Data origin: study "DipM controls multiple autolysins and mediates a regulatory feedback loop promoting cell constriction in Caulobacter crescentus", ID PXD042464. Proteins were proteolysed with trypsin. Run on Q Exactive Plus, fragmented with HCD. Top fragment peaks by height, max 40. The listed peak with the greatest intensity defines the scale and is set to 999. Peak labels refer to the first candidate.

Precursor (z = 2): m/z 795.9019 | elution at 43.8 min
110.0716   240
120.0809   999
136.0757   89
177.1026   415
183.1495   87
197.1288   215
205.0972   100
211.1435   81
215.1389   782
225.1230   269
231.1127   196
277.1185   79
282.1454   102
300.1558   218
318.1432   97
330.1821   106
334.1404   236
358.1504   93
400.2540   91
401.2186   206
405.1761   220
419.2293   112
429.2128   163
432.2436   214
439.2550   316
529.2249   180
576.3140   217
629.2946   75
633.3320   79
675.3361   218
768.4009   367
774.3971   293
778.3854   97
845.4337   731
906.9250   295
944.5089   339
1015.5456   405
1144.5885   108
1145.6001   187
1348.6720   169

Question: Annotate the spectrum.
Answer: {"y4": 432.2436, "y6 +NE": 675.3361, "y7 +V": 774.3971, "y8 +A": 845.4337, "y9 +V": 944.5089, "y10 +A": 1015.5456, "y11 +E": 1144.5885, "y13 +GF": 1348.6720, "b3 +EIG": 300.1558, "b2-H2O": 225.1230, "b3-H2O": 282.1454, "b4-H2O": 429.2128, "b6-H2O": 629.2946, "a2": 215.1389, "internal-GF-CO": 177.1026, "internal-GF": 205.0972, "internal-FE": 277.1185, "internal-GFE": 334.1404, "internal-GFEA": 405.1761, "F immonium": 120.0809}

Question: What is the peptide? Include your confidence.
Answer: EIGFEAVAVNEDVAK
Estimated confidence: near certain, 99%
Competing matches: nothing close

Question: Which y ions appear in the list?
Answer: y4, y6, y7, y8, y9, y10, y11 and y13.

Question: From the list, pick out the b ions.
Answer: b3.

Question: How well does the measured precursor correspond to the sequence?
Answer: Since the calculated m/z is 795.9041, the error works out to -2.8 ppm.

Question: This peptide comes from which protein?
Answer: Aspartokinase (CCNA_00886, A0A0H3C6R1), residues 337 to 351.